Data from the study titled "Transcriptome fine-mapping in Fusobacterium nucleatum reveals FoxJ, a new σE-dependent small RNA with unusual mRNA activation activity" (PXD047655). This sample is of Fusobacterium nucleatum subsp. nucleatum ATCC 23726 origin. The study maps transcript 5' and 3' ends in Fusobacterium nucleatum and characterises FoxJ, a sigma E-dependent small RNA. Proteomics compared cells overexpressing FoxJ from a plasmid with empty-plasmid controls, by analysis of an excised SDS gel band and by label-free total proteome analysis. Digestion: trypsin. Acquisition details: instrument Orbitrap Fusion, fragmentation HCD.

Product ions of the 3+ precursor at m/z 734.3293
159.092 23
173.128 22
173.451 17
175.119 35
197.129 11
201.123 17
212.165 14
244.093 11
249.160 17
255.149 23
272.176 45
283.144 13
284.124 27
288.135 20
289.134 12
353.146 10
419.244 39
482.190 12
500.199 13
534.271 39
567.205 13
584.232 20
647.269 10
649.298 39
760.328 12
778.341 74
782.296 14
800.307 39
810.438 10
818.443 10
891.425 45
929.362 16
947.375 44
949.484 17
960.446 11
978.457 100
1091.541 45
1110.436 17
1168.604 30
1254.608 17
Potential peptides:
  QGDPGESEFYLSLEDDLMR | 99%
Modifications: none; Molecular formula: C94H141N23O36S; Precursor mass error: +1.4 ppm; Bond coverage: 11 of 18; Residues the ladder does not order: Q1-E6, S7-E8, L17-M18
Fragment ions:
m/z 173.128: internal LS-28
m/z 175.119: y1
m/z 201.123: internal LS
m/z 284.124: internal PGE
m/z 289.134: y2-17
m/z 419.244: y3
m/z 500.199: internal PGESE
m/z 534.271: y4
m/z 567.205: b6-17
m/z 584.232: b6
m/z 647.269: internal PGESEF
m/z 649.298: y5
m/z 760.328: y6-18
m/z 778.341: y6
m/z 782.296: b8-18
m/z 800.307: b8
m/z 891.425: y7
m/z 929.362: b9-18
m/z 947.375: b9
m/z 960.446: y8-18
m/z 978.457: y8
m/z 1091.541: y9
m/z 1110.436: b10
m/z 1254.608: y10